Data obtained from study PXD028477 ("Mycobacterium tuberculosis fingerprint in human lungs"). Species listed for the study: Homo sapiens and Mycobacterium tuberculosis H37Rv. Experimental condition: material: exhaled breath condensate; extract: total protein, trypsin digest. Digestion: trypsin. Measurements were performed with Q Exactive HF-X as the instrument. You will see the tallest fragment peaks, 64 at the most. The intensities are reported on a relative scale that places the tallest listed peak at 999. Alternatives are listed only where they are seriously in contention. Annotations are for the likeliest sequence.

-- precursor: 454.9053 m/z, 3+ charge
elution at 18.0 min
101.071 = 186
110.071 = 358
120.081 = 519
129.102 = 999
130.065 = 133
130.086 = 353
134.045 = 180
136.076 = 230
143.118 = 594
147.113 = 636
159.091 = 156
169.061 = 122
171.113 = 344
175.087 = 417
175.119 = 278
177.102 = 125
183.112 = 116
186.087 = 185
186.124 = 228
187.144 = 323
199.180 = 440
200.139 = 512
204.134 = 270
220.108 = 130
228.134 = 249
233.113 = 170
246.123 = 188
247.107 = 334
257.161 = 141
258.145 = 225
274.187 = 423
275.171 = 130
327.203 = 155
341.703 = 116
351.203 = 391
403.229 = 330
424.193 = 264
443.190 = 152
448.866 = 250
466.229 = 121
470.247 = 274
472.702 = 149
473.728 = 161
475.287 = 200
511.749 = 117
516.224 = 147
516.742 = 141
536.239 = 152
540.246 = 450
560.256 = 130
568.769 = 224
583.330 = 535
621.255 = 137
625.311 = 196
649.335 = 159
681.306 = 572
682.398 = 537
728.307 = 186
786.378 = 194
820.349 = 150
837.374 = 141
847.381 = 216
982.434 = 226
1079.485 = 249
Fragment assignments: 101.071 -> imm Q; 120.081 -> imm F; 129.102 -> y1-H2O; 130.086 -> y1-NH3; 147.113 -> y1; 186.124 -> y2-H2O; 199.180 -> a2; 204.134 -> y2; 351.203 -> y3; 466.229 -> y4; 511.749 -> y8²⁺; 560.256 -> y9-NH3²⁺; 568.769 -> y9²⁺; 625.311 -> y10²⁺; 820.349 -> y7-NH3; 837.374 -> y7
Assignment: ILNK(cam)QQDDFGK
How sure: 0.90
PTMs: carbamidomethylation on K4 | Elemental formula: C59H95N17O20 | From protein: Serotransferrin (TF, Q29443) | Location: 626-636 | Protein's organism: Bos taurus | Order not fixed by the main ion series: Q5-D7